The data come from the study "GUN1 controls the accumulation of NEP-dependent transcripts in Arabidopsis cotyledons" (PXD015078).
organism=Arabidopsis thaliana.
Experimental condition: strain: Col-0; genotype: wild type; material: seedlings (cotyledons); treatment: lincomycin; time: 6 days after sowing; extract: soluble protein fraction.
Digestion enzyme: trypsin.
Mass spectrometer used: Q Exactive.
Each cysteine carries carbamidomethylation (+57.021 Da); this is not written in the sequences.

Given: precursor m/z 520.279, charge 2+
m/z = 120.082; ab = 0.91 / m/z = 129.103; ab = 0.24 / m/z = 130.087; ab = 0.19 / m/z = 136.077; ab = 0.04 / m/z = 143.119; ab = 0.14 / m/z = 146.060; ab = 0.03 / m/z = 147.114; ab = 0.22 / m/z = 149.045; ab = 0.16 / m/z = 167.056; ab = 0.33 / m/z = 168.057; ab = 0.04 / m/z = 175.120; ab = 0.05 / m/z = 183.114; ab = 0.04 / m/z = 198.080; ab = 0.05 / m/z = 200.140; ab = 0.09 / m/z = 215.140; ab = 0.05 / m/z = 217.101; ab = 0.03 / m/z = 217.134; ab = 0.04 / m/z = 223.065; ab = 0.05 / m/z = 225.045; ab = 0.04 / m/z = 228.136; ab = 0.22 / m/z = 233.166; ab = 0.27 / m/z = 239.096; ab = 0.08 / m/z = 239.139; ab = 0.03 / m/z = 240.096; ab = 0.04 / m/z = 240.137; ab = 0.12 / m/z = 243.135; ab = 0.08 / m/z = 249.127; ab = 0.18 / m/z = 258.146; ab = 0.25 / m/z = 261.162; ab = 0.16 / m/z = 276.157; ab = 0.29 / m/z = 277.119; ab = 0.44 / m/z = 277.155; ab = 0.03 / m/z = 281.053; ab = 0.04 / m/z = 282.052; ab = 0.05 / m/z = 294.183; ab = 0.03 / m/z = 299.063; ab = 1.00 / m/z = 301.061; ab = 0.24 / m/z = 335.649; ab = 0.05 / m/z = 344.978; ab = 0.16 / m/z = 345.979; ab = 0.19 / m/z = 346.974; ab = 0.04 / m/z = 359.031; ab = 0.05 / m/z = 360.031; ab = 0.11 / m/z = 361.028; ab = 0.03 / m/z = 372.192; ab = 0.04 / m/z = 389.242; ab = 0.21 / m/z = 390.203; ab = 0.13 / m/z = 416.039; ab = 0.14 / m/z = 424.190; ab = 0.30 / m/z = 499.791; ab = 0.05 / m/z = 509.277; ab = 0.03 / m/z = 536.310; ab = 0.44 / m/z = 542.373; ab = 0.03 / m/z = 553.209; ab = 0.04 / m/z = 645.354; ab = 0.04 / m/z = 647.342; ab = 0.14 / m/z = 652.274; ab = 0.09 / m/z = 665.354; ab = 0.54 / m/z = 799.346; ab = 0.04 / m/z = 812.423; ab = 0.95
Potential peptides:
* GGLFEFLEK: very high, 99%
Modifications: none; Formula: C50H74N10O14; Calculated mass: 1038.5386 Da; Share of listed intensity explained: 63%; Cleavages seen: 6 of 8; Neutral mass: 1038.543 Da; Residues the ladder does not order: G1-L3
Peak labels:
m/z = 120.082; ab = 0.91; annotation = Imm-F / m/z = 129.103; ab = 0.24; annotation = y1-H2O / m/z = 130.087; ab = 0.19; annotation = y1-NH3 / m/z = 136.077; ab = 0.04; annotation = n/a / m/z = 143.119; ab = 0.14; annotation = n/a / m/z = 146.060; ab = 0.03; annotation = n/a / m/z = 147.114; ab = 0.22; annotation = y1 / m/z = 149.045; ab = 0.16; annotation = n/a / m/z = 167.056; ab = 0.33; annotation = n/a / m/z = 168.057; ab = 0.04; annotation = n/a / m/z = 175.120; ab = 0.05; annotation = n/a / m/z = 183.114; ab = 0.04; annotation = n/a / m/z = 198.080; ab = 0.05; annotation = n/a / m/z = 200.140; ab = 0.09; annotation = a3 / m/z = 215.140; ab = 0.05; annotation = int LE-CO / m/z = 217.101; ab = 0.03; annotation = n/a / m/z = 217.134; ab = 0.04; annotation = n/a / m/z = 223.065; ab = 0.05; annotation = n/a / m/z = 225.045; ab = 0.04; annotation = n/a / m/z = 228.136; ab = 0.22; annotation = b3 / m/z = 233.166; ab = 0.27; annotation = int LF-CO / m/z = 239.096; ab = 0.08; annotation = n/a / m/z = 239.139; ab = 0.03; annotation = n/a / m/z = 240.096; ab = 0.04; annotation = n/a / m/z = 240.137; ab = 0.12; annotation = n/a / m/z = 243.135; ab = 0.08; annotation = int LE / m/z = 249.127; ab = 0.18; annotation = int FE-CO / m/z = 258.146; ab = 0.25; annotation = y2-H2O / m/z = 261.162; ab = 0.16; annotation = int LF / m/z = 276.157; ab = 0.29; annotation = y2 / m/z = 277.119; ab = 0.44; annotation = int FE / m/z = 277.155; ab = 0.03; annotation = n/a / m/z = 281.053; ab = 0.04; annotation = n/a / m/z = 282.052; ab = 0.05; annotation = n/a / m/z = 294.183; ab = 0.03; annotation = n/a / m/z = 299.063; ab = 1.00; annotation = n/a / m/z = 301.061; ab = 0.24; annotation = n/a / m/z = 335.649; ab = 0.05; annotation = n/a / m/z = 344.978; ab = 0.16; annotation = n/a / m/z = 345.979; ab = 0.19; annotation = n/a / m/z = 346.974; ab = 0.04; annotation = n/a / m/z = 359.031; ab = 0.05; annotation = n/a / m/z = 360.031; ab = 0.11; annotation = n/a / m/z = 361.028; ab = 0.03; annotation = n/a / m/z = 372.192; ab = 0.04; annotation = int LFE-H2O / m/z = 389.242; ab = 0.21; annotation = y3 / m/z = 390.203; ab = 0.13; annotation = int LFE / m/z = 416.039; ab = 0.14; annotation = n/a / m/z = 424.190; ab = 0.30; annotation = int FEF / m/z = 499.791; ab = 0.05; annotation = n/a / m/z = 509.277; ab = 0.03; annotation = n/a / m/z = 536.310; ab = 0.44; annotation = y4 / m/z = 542.373; ab = 0.03; annotation = n/a / m/z = 553.209; ab = 0.04; annotation = n/a / m/z = 645.354; ab = 0.04; annotation = n/a / m/z = 647.342; ab = 0.14; annotation = y5-H2O / m/z = 652.274; ab = 0.09; annotation = n/a / m/z = 665.354; ab = 0.54; annotation = y5 / m/z = 799.346; ab = 0.04; annotation = n/a / m/z = 812.423; ab = 0.95; annotation = y6